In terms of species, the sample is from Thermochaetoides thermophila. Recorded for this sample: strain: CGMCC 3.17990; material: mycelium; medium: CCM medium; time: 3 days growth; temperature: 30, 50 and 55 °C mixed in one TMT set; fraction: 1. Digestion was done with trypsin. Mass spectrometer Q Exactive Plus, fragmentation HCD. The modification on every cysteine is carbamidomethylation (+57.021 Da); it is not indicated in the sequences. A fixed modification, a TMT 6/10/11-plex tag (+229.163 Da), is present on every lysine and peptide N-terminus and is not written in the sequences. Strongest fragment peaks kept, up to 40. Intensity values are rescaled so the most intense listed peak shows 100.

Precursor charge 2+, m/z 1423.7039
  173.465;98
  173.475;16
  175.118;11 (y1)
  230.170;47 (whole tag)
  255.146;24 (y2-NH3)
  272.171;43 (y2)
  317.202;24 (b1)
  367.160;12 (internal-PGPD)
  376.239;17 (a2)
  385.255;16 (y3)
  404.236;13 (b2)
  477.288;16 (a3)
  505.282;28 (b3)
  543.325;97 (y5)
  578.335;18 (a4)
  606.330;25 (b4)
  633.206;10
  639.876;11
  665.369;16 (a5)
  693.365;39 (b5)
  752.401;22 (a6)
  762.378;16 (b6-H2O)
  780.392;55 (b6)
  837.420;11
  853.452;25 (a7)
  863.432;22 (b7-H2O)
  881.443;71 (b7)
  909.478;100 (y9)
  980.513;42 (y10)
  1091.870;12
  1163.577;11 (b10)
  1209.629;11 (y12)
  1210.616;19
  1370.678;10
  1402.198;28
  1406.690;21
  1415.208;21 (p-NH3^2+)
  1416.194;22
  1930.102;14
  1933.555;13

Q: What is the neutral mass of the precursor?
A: In daltons, 2845.393, from (m/z − 1.00728) × 2.

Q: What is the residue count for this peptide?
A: Its length is 27 residues.

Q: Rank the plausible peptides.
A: SSTTSSTPGQGTSTQTQAPGPDSALPR, almost certain

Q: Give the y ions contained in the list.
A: y1, y2, y3, y5, y9, y10 and y12.

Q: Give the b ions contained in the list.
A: b1, b2, b3, b4, b5, b6, b7 and b10.

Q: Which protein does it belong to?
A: Ubiquitin-like domain-containing protein (CTHT_0068080, G0SGZ2, Chaetomium thermophilum), residues 115 to 141.

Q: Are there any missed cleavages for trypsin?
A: No missed cleavages.